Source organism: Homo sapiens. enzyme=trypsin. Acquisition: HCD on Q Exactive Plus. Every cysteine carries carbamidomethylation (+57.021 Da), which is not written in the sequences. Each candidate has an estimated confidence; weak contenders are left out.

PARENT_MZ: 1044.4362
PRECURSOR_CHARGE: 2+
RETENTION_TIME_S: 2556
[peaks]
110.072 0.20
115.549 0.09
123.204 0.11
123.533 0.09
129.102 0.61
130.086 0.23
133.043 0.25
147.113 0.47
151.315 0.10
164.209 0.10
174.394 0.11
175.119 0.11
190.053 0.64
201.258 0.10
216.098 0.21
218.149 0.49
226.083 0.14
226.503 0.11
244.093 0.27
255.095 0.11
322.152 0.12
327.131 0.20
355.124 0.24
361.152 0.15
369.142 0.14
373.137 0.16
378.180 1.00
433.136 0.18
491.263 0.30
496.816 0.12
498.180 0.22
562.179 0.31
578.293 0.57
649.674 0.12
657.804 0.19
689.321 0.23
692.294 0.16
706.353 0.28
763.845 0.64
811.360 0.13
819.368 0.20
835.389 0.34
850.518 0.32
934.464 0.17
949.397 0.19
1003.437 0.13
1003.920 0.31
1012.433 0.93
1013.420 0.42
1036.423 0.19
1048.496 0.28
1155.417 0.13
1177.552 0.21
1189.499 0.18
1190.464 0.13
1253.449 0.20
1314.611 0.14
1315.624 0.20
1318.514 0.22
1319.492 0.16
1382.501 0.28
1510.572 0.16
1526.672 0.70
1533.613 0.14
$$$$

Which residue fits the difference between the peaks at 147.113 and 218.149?
The step is 71.036; alanine (A) has residue mass 71.037 and matches it.

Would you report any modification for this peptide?
Yes, it carries acetylation on the N-terminus and oxidation on M1.

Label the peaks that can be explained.
* 110.072 = imm H
* 129.102 = y1-H2O
* 130.086 = y1-NH3
* 133.043 = imm C(cam)
* 147.113 = y1
* 190.053 = b1
* 216.098 = internal QS
* 218.149 = y2
* 226.083 = internal EN-H2O
* 244.093 = internal EN
* 255.095 = b2-CH4SO
* 361.152 = y3-NH3
* 378.180 = y3
* 433.136 = b3
* 491.263 = y4
* 498.180 = b4-CH4SO
* 562.179 = b4
* 578.293 = y5
* 657.804 = y11++
* 689.321 = y6-NH3
* 692.294 = internal PDHENV
* 706.353 = y6
* 763.845 = y13++
* 819.368 = y14-H2O++
* 835.389 = y7
* 934.464 = y8
* 1012.433 = precursor-CH4SO++
* 1048.496 = y9
* 1177.552 = y10
* 1314.611 = y11
* 1315.624 = y11 isotope
* 1318.514 = b11-CH4SO
* 1382.501 = b11
* 1510.572 = b12
* 1526.672 = y13

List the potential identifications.
(+42.01)-M(+15.99)ENEPDHENVEQSLCAK
Match confidence: confident, 99%

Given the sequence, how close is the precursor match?
Error in ppm: +0.3 (calculated m/z 1044.4359).

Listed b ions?
b1, b3, b4, b11 and b12.

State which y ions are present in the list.
y1, y2, y3, y4, y5, y6, y7, y8, y9, y10, y11 and y13.

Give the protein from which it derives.
Vacuolar protein sorting-associated protein 8 homolog (VPS8, Q8N3P4), residues 1 to 17.